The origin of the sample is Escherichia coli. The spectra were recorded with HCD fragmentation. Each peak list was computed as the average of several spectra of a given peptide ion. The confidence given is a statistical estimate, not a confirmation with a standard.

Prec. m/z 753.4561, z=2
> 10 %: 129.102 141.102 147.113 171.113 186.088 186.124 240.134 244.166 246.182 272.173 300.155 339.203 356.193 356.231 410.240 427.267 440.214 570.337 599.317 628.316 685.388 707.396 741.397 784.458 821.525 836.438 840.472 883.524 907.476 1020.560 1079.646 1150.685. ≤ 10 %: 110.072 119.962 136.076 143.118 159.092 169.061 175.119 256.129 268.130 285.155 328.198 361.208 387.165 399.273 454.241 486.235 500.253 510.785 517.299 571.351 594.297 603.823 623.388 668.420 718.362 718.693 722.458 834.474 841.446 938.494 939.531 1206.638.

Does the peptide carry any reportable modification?
Yes, it is modified: carbamidomethylation on K3.

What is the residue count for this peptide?
It has 15 residues.

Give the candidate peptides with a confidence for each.
1. VAK(cam)APVVVPAGVDVK	fairly confident

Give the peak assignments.
129.102 [y(1)-H2O], 143.118 [a(2)], 147.113 [y(1)], 171.113 [b(2)], 246.182 [y(2)], 328.198 [internal AK(cam)A], 339.203 [b(3)-NH3], 356.231 [b(3)], 361.208 [y(3)], 399.273 [a(4)], 410.240 [b(4)-NH3], 427.267 [b(4)], 440.214 [internal PAGVD], 517.299 [y(5)], 623.388 [b(6)], 685.388 [y(7)], 722.458 [b(7)], 784.458 [y(8)], 821.525 [b(8)], 883.524 [y(9)], 1079.646 [y(11)], 1150.685 [y(12)]

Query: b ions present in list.
b2, b3, b4, b6, b7 and b8.

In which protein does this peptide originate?
Large ribosomal subunit protein uL6 (rplF, P0AG55), residues 4 to 18.

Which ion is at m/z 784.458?
Assignment for m/z 784.458: y(8), i.e. the last 8 residues (VPAGVDVK), charge 1+.